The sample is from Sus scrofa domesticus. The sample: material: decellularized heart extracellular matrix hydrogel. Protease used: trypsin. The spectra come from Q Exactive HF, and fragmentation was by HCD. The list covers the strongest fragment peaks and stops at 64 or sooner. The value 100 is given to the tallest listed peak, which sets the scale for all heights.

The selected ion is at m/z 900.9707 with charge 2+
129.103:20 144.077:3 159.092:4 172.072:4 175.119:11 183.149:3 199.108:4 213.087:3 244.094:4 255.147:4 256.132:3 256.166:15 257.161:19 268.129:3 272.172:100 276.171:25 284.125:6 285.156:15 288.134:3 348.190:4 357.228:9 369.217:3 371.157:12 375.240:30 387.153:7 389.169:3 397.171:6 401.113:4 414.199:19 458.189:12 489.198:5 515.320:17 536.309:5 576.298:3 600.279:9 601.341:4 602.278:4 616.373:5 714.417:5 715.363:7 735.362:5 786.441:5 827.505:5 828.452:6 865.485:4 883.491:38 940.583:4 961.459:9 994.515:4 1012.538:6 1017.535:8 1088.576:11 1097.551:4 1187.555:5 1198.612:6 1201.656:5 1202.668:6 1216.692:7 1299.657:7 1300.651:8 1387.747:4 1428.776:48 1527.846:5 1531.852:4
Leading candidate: [+57.0215]-NLEWIAGGTWTPSALK
Match confidence: 90%
PTMs: carbamidomethylation on the N-terminus
Precursor mass error: +3.4 ppm
Explained intensity: 25%
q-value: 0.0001
Order taken from the database: G7-W10, P12-K16
Identified fragments:
  129.103 y1-H2O
  144.077 a1
  159.092 Imm-W
  172.072 b1
  257.161 a2
  268.129 b2-NH3
  285.156 b2
  369.217 int(PSAL)
  397.171 b3-NH3
  414.199 b3
  515.320 y5
  600.279 b4
  616.373 y6
  1017.535 y10
  1088.576 y11
  1201.656 y12
  1202.668 y12 isotope
  1387.747 y13